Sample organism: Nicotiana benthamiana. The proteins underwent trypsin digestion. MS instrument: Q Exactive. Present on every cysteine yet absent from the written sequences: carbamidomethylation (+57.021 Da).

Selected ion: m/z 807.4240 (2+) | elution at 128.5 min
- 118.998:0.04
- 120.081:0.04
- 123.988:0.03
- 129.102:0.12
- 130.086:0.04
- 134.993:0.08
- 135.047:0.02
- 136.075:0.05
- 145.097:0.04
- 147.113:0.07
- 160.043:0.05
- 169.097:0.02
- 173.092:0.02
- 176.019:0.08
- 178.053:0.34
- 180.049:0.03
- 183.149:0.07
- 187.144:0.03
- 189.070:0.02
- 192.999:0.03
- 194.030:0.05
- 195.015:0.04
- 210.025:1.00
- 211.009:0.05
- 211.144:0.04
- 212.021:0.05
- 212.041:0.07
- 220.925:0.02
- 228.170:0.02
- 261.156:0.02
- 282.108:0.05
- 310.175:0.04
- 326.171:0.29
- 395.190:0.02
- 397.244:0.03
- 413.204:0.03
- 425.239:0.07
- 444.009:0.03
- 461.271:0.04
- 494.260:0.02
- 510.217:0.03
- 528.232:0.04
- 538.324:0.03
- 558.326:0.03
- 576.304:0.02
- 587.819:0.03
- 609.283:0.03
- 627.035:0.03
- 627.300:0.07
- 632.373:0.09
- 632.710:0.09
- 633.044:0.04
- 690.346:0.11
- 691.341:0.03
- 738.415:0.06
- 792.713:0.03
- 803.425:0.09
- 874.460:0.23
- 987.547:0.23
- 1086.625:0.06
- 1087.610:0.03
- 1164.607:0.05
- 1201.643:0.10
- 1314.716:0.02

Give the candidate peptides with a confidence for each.
DSPLDVIAINDTGGVK
Chance of being right: 99%

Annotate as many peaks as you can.
y1-18	129.102
y1-17	130.086
y1	147.113
y2-18	228.170
b3-18	282.108
internal-PLD	326.171
b4-18	395.190
b4	413.204
internal-PLDV	425.239
y5	461.271
b5-18	510.217
b5	528.232
internal-PLDVI	538.324
y6	576.304
b6-18	609.283
b6	627.300
y7	690.346
y8	803.425
y9	874.460
y10	987.547
y11	1086.625
y12	1201.643
y13	1314.716

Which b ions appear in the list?
b4, b5 and b6.

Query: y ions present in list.
y1, y5, y6, y7, y8, y9, y10, y11, y12 and y13.